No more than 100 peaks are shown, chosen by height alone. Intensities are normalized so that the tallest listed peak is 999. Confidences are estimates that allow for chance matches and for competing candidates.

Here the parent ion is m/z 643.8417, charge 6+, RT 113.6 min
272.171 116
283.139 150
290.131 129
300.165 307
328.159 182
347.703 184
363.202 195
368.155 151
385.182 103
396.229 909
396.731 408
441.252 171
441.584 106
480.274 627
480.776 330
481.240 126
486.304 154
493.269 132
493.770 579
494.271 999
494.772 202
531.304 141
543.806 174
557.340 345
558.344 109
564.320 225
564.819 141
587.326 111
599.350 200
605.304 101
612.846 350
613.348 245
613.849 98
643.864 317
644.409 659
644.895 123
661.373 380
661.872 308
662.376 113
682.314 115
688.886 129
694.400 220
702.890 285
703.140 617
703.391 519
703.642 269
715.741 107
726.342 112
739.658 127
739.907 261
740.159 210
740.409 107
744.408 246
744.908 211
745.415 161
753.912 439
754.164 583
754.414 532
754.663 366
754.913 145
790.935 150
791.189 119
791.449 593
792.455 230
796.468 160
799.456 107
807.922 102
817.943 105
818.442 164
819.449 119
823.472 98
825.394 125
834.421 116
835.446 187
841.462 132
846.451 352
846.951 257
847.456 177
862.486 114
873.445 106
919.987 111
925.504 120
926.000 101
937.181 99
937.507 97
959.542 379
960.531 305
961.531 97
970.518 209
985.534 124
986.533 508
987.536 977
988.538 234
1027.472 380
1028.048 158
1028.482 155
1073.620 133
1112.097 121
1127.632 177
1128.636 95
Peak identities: y2 +PR at 272.171, y4 +TL at 486.304, y5 +A at 557.340, y6 +H at 694.400, y6^2 at 347.703, y7 +P at 791.449, y7^2 at 396.229, y8 +A at 862.486, y9 +P at 959.542, y9^2 at 480.274, y11 +PA at 1127.632, y11^2 at 564.320, y12^2 +P at 612.846, y13^2 +P at 661.373, y13^3 at 441.252, b4 at 328.159, b5 +G at 385.182, b5-17 at 368.155, b6-17 at 481.240, b8-17 at 682.314, a4 at 300.165, internal PPPA at 363.202, y7^2 isotope at 396.731, y13^3 isotope at 441.584, y9^2 isotope at 480.776, y5 isotope at 558.344, y11^2 isotope at 564.819, y12^2 isotope at 613.348, y12^2 2nd isotope at 613.849, y13^2 isotope at 661.872, y13^2 2nd isotope at 662.376, y7 isotope at 792.455, y11 isotope at 1128.636
Peptide call: GGNVGINSFGFGGSNVHIILRPNTQPPPAPAPHATLPR
Confidence in the match: fairly high, 90%
Other possibilities: none in contention
Modifications: none
Elemental formula: C173H269N53O48
Theoretical neutral mass: 3857.0238 Da
Precursor mass error: -4.5 ppm
Backbone bonds with an ion: 12 of 37
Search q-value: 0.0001
Protein match: Fatty acid synthase (FASN, P49327)
Location: 385-422
Taxon: Homo sapiens

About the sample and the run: Species in the dataset: Homo sapiens and Mus musculus. Digested with trypsin. Which instrument? Q Exactive.